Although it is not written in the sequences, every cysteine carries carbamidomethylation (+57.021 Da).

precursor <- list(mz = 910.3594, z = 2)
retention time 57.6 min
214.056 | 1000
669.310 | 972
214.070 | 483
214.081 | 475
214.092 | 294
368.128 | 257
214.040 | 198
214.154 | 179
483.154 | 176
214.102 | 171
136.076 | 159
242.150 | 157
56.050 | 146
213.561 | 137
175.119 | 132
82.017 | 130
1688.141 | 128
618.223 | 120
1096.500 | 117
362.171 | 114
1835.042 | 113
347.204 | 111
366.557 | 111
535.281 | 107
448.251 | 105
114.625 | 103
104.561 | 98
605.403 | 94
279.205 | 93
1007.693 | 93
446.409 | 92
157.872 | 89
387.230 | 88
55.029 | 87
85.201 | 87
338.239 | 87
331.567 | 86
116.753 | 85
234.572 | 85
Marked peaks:
| m/z | ion |
|---|---|
| 175.12 | y1 +R |
| 347.20 | y3 +TA |
| 448.25 | y4 +T |
| 535.28 | y5 +S |
| 368.13 | b3 +YGM[+15.9949] |
| 483.15 | b4 +D |
| 136.08 | imm. Y |
ID: YGM[+15.9949]DYMYNACSTTAR (90%)
PTMs: oxidation on M3; Chemical formula: C75H110N20O27S3; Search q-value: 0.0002; Residues the ladder does not order: Y1-M3, Y5-C10, T13-A14

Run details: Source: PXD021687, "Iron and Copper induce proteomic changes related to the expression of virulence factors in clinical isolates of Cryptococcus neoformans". Taxonomy: Cryptococcus neoformans VNI. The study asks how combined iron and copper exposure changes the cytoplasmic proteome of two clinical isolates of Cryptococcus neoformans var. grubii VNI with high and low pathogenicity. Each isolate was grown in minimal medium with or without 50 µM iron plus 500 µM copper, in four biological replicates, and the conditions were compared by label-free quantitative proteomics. Recorded for this sample: strain: clinical isolate 2807 (VNI); material: cytoplasmic protein extract of yeast cells; medium: minimal medium. Proteolysis was carried out with trypsin. Instrument | Q Exactive HF.